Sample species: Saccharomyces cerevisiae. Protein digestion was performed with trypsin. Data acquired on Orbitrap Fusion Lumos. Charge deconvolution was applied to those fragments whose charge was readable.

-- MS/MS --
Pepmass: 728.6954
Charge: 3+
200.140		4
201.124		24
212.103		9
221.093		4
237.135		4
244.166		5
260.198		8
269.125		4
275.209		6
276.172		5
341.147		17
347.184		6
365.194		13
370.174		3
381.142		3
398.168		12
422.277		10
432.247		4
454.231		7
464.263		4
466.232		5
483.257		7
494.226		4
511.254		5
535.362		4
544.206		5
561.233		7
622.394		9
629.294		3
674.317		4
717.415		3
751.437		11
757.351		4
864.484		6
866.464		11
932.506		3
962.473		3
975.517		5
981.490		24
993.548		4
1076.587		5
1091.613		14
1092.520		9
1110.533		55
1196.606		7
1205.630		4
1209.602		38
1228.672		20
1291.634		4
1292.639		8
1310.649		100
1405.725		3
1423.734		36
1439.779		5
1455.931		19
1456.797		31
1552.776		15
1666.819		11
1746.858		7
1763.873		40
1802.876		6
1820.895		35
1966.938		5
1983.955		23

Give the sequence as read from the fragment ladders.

Converting the precursor at m/z 728.6954 (3+) to neutral mass gives 2183.064 Da.

y series from the C-terminal end, starting value H2O + H+ (19.018):
y2 275.209: +256.191 = a gap consistent with K + K
y3 422.277: +147.068 = F
y4 535.362: +113.085 = L/I
y5 622.394: +87.032 = S
y6 751.437: +129.043 = E
y7 866.464: +115.027 = D
y8 981.490: +115.026 = D
y9 1110.533: +129.043 = E
y10 1209.602: +99.069 = V
y11 1310.649: +101.047 = T
y12 1423.734: +113.085 = L/I
y13 1552.776: +129.042 = E
y14 1666.819: +114.043 = N
y15 1763.873: +97.054 = P
y16 1820.895: +57.022 = G
y17 1983.955: +163.060 = Y
Beyond the last y ion, up to the whole peptide (MH+): 200.12 = a gap that fits L/I + S, or T + V (order open)

What the steps support is [200.12]YGPNELTVEDDESLF[256.191]; they leave the rest open. Each L may be isoleucine.

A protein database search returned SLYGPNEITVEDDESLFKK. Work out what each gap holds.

Gap 200.12 -> SL (200.116)
Gap 256.191 -> KK (256.190)
Peptide mass: 2183.063 Da (calculated).

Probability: 0.99
Marked peaks:
* 275.209 = y2
* 422.277 = y3
* 535.362 = y4
* 622.394 = y5
* 751.437 = y6
* 866.464 = y7
* 981.490 = y8
* 1110.533 = y9
* 1209.602 = y10
* 1310.649 = y11
* 1423.734 = y12
* 1552.776 = y13
* 1666.819 = y14
* 1763.873 = y15
* 1820.895 = y16
* 1983.955 = y17
* 201.124 = b2
* 1092.520 = y9-18
* 1292.639 = y11-18
* 1405.725 = y12-18
* 1746.858 = y15-17
* 1802.876 = y16-18
* 1966.938 = y17-17
* 212.103 = int. PN
* 221.093 = int. YG
* 269.125 = int. GPN
* 276.172 = int. FK
* 341.147 = int. PNE
* 398.168 = int. GPNE
* 454.231 = int. PNEI